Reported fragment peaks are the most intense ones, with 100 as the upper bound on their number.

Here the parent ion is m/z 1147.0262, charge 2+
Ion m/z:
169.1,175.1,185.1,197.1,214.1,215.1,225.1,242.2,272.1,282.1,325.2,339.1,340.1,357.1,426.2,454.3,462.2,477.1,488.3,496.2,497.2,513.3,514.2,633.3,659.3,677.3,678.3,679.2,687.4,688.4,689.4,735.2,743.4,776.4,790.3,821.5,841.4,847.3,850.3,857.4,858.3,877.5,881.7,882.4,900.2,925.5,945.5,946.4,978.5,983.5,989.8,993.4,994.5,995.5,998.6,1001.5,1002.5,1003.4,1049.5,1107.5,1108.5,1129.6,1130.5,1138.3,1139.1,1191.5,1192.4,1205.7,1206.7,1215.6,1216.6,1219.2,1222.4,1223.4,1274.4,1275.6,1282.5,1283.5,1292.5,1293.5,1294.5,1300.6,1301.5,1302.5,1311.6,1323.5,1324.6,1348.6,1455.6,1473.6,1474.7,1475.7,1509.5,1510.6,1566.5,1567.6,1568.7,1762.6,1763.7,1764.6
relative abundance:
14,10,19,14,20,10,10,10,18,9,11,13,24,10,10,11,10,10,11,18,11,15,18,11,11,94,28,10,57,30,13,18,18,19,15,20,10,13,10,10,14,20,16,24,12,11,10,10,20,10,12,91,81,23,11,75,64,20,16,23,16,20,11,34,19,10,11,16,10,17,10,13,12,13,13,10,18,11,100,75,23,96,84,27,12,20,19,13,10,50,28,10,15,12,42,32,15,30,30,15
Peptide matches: {"QIDSSPVGGETDETTVSQNYR[Label:13C(6)15N(4)]": "99%"}
Elemental formula: C87[13C]6H147N23[15N]4O40
Backbone bonds with an ion: 16 of 20
Protein: Protein transport protein Sec16A (SEC16A, O15027)
Position in protein: 565-585
Precursor neutral mass: 2292.038 Da
Residues the ladder does not order: Q1-I2, P6-V7, S17-Q18, N19-Y20
Identified fragments: 185.1 y1; 214.1 a2; 225.1 b2-17; 242.2 b2; 339.1 b3-18; 340.1 b3-17; 357.1 b3; 426.2 b4-18; 462.2 y3; 513.3 b5-18; 514.2 b5-17; 659.3 y5-18; 677.3 y5; 678.3 y5 13C; 776.4 y6; 841.4 b9; 877.5 y7; 925.5 y17^2; 978.5 y8; 1107.5 y9; 1108.5 y9 13C; 1138.3 parent-18^2; 1222.4 y10; 1323.5 y11; 1324.6 y11 13C; 1509.5 y13; 1510.6 y13 13C; 1566.5 y14; 1567.6 y14 13C; 1762.6 y16; 1763.7 y16 13C

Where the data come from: The material is from Homo sapiens. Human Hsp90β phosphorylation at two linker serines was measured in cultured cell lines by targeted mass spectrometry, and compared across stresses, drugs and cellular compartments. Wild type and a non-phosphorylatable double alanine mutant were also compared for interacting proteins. Mass spectrometer: Orbitrap Fusion. Fragment m/z values are accurate only to about 0.5.